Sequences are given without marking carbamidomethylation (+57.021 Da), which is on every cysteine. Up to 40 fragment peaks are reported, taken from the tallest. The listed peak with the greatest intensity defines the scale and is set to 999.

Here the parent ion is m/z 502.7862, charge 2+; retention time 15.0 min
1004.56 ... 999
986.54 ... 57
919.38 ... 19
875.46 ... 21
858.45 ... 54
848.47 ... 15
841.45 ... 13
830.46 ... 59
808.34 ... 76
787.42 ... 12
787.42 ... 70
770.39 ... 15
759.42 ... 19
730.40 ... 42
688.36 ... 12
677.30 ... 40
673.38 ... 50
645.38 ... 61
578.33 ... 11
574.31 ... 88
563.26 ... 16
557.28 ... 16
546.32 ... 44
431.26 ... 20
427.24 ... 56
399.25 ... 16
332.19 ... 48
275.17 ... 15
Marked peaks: {"y3 +GAK": 275.17, "y4 +G": 332.19, "y5 +V": 431.26, "y6 +F": 578.33, "y9 +AAQ": 848.47, "b4": 427.24, "b5 +F": 574.31, "b6 +V": 673.38, "b7 +G": 730.40, "b8 +G": 787.42, "b9 +A": 858.45, "b5-NH3": 557.28, "b8-NH3": 770.39, "a4": 399.25, "a5": 546.32, "a6": 645.38, "a8": 759.42, "a9": 830.46, "p": 1004.56}
Sequence: RAAQFVGGAK (prob. 99%)
Modified residues: none; Molecular formula: C44H73N15O12; Calculated monoisotopic mass: 1003.5563 Da; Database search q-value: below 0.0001; Protein: Large ribosomal subunit protein uL4 (rplD, B8H4D5)

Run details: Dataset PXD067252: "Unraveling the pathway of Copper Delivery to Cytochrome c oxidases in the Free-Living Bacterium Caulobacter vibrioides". The sample was prepared from Caulobacter vibrioides NA1000. The sample: strain: NA1000; material: whole cells. The enzyme used for digestion was trypsin. Which instrument? timsTOF Pro.